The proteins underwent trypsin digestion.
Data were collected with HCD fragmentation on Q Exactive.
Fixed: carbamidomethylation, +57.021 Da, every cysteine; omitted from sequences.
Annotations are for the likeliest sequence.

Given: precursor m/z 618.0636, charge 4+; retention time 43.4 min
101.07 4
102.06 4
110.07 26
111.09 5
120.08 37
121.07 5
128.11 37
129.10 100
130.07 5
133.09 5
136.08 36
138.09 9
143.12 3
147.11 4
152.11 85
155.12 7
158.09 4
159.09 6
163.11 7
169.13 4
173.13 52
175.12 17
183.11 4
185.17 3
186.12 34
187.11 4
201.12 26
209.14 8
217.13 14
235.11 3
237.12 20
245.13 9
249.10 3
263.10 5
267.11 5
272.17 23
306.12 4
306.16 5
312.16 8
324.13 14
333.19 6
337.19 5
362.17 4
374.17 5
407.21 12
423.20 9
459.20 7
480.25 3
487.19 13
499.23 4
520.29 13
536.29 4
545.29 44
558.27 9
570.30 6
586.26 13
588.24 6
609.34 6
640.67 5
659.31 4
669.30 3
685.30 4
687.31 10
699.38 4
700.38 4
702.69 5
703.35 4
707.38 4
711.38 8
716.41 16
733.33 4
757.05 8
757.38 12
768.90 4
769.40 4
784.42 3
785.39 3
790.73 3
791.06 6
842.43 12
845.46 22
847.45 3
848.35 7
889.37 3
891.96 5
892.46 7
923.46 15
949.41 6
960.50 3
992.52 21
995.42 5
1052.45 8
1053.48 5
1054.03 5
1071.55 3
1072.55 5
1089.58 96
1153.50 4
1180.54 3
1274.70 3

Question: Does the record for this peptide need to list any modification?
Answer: Yes; crotonylation on K16.

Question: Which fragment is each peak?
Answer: y8 = 1089.58; a2 = 173.13; y8++ = 545.29; Imm-F = 120.08; Imm-Y = 136.08; internal GK = 186.12; Imm-H = 110.07; b2 = 201.12; y6 = 845.46; y7 = 992.52; y1 = 175.12; y5 = 716.41; internal PF-CO = 217.13; internal GEH = 324.13; y4 = 520.29; internal YGEH = 487.19; y13++ = 842.43; y3 = 407.21; y18+++ M+1 = 757.38; b6 = 687.31; internal GEHV = 423.20; internal PF = 245.13; y18+++ = 757.05; y11++ = 711.38; y14++ M+1 = 892.46; internal FGK = 333.19; y9++ = 609.34; y19+++ M+1 = 791.06; y14++ = 891.96; internal FD = 263.10; y15+++ = 640.67; internal PFE = 374.17; y17+++ = 702.69; y2 = 306.16; internal EH = 267.11; y8-NH3 = 1072.55; y1-NH3 = 158.09; b2-H2O = 183.11; internal GEH-H2O = 306.12; y12++ M+1 = 769.40; internal HVFD = 499.23; Imm-E = 102.06; internal VFD = 362.17; y12++ = 768.90; a6 = 659.31; y5-NH3 = 699.38; y8-H2O++ = 536.29; y15++ = 960.50; y19+++ = 790.73; internal FD-CO = 235.11; internal PFEK(cr)LT = 784.42; y10 = 1274.70; internal EH-H2O = 249.10; b6-H2O = 669.30

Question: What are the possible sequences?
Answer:
1. VTYGEHVFDFGKPFEK(cr)LTMR	99%

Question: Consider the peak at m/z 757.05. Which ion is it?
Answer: Peak m/z 757.05 -> y18+++: the last 18 residues (YGEHVFDFGKPFEKLTMR), charge 3+.